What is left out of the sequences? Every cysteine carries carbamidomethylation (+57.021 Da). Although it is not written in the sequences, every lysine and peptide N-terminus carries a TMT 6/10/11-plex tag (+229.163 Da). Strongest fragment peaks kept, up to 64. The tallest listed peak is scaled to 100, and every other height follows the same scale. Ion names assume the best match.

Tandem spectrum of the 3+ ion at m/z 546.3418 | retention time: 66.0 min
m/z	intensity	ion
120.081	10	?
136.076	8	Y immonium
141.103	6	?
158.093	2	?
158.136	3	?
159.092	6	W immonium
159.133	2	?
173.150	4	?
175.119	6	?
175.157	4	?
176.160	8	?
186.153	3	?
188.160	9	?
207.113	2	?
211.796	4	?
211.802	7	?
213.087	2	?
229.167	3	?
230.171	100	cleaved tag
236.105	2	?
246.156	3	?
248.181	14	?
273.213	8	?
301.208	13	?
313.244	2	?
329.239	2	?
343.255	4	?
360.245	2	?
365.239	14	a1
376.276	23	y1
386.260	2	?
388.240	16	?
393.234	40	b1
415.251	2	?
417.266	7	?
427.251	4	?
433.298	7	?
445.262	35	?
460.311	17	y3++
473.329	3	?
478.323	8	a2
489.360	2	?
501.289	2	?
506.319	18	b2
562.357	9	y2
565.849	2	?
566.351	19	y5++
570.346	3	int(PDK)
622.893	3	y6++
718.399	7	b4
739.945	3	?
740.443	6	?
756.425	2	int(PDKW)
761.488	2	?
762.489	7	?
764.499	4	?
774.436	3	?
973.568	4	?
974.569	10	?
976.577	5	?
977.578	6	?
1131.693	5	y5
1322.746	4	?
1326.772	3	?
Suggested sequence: YIPDKWK
Confidence: secure
Modifications: only the fixed ones; Chemical formula: C71[13C]12H128N13[15N]3O17; Intensity explained: 51%; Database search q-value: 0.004; Protein match: 2-oxoisovalerate dehydrogenase subunit beta, mitochondrial (Bckdhb, Q6P3A8); Organism: Mus musculus; Precursor neutral mass: 1636.004 Da

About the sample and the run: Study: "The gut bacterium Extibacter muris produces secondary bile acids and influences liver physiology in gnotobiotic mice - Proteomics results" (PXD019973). Organism: Mus musculus. Mice were colonized from birth with the minimal microbiota Oligo-MM with or without Extibacter muris and fed a low-fat or high-fat diet for eight weeks. Liver proteomes were measured by TMT-labelled untargeted proteomics to assess the effect of E. muris colonization. The proteins underwent trypsin digestion. These spectra were measured on Q Exactive HF.